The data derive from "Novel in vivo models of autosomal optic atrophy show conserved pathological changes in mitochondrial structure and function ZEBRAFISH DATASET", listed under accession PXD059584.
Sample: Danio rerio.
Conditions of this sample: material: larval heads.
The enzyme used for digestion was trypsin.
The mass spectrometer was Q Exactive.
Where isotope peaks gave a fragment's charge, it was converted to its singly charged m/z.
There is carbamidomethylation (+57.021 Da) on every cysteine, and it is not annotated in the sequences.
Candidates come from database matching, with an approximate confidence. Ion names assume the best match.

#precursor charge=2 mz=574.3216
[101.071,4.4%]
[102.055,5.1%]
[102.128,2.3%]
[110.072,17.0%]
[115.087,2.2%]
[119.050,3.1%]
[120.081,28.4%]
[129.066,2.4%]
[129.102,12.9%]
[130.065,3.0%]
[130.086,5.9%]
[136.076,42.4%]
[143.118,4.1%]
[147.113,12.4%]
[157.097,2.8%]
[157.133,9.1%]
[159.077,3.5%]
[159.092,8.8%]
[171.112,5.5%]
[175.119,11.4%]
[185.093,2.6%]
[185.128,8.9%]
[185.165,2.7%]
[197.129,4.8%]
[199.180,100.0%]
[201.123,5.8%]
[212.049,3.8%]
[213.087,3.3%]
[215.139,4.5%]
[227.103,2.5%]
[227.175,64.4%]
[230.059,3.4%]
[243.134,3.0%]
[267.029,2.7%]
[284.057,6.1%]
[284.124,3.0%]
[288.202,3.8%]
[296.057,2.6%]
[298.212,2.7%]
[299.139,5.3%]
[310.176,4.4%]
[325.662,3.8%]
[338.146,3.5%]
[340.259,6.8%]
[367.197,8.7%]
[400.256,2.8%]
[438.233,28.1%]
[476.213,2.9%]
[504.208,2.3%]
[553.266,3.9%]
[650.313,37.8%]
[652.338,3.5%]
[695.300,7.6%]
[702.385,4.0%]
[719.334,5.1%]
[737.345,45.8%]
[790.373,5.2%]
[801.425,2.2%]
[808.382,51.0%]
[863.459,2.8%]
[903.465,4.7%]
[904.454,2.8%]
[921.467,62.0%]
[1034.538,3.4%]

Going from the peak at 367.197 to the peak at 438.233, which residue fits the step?
The spacing of 71.036 matches alanine (A), whose residue mass is 71.037.

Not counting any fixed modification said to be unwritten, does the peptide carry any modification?
No, none to report.

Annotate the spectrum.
[(147.113, "y1"), (310.176, "y2"), (367.197, "y3"), (438.233, "y4"), (553.266, "y5"), (650.313, "y6"), (325.662, "y6++"), (737.345, "y7"), (808.382, "y8"), (921.467, "y9"), (227.175, "b2"), (340.259, "b3"), (129.102, "y1-H2O"), (130.086, "y1-NH3"), (719.334, "y7-H2O"), (790.373, "y8-H2O"), (199.180, "a2"), (101.071, "AG-CO internal"), (129.066, "AG internal"), (157.097, "SP-CO internal"), (157.133, "LA-CO internal"), (159.077, "AS internal"), (185.093, "SP internal"), (185.128, "LA internal"), (213.087, "PD internal"), (284.124, "PDA internal"), (298.212, "LLA internal"), (504.208, "PDAGY internal"), (136.076, "Y immonium")]

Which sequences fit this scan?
{"LLLASPDAGYK": "99%"}

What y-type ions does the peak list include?
y1, y2, y3, y4, y5, y6, y7, y8 and y9.

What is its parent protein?
protein-arginine deiminase (padi2, A0A8M2BJD0), residues 523 to 533.